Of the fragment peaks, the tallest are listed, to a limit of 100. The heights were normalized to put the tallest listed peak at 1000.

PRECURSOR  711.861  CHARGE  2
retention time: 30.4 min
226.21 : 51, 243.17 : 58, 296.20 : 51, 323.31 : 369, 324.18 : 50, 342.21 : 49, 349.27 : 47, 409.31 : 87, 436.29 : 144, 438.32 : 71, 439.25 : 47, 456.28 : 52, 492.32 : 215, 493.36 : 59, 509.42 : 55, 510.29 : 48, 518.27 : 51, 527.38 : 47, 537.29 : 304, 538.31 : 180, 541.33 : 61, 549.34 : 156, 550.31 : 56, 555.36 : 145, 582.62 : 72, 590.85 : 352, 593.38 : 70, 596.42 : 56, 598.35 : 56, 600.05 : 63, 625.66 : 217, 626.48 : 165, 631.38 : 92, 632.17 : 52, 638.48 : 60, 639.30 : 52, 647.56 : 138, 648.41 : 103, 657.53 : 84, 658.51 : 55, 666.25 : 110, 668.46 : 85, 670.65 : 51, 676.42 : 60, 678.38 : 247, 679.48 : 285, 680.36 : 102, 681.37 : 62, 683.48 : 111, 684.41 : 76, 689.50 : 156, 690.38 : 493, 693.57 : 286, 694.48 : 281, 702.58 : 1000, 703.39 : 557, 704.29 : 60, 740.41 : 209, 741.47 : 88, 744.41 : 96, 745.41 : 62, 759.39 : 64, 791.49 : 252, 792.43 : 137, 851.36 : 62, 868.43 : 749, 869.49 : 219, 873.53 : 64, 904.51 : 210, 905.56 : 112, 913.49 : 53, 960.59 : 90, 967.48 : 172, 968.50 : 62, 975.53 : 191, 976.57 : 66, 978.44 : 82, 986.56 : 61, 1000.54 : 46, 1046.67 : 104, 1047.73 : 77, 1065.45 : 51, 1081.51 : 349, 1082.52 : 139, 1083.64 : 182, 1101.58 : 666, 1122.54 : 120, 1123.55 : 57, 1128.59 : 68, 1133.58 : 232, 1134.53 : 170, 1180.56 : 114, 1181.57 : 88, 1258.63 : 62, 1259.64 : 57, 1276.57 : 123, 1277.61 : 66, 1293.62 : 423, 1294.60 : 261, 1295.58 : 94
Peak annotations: 243.17 -> b2; 342.21 -> b3; 409.31 -> y3; 438.32 -> b4-H2O; 456.28 -> b4; 527.38 -> a5; 537.29 -> b5-H2O; 538.31 -> y4 or b5-NH3; 541.33 -> y9(2+); 555.36 -> b5; 590.85 -> y10(2+); 647.56 -> y11(2+); 683.48 -> b6; 702.58 -> p-H2O(2+); 740.41 -> y6; 741.47 -> y6 13C; 851.36 -> y7-NH3; 868.43 -> y7; 869.49 -> y7 13C; 967.48 -> y8; 968.50 -> y8 13C; 1081.51 -> y9; 1082.52 -> y9 13C; 1180.56 -> y10; 1181.57 -> y10 13C; 1258.63 -> b11-H2O; 1276.57 -> b11; 1277.61 -> b11 13C; 1293.62 -> y11; 1294.60 -> y11 13C
Proposed peptides:
1) EIVNVQDSEYVK | firm
Modified residues: none | Molecular formula: C62H99N15O23 | Monoisotopic mass: 1421.7038 Da | Explained intensity: 39% | Backbone bonds with an ion: 8 of 11 | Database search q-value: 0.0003 | Residues the ladder does not order: D7-E9, Y10-V11

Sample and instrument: Sample conditions: run type: standard; material: synthetic tryptic peptide pool. Acquired on Orbitrap Fusion ETD with CID. Fragments were measured at unit resolution, so match them within 0.5 m/z. These are synthetic peptides, not a digest.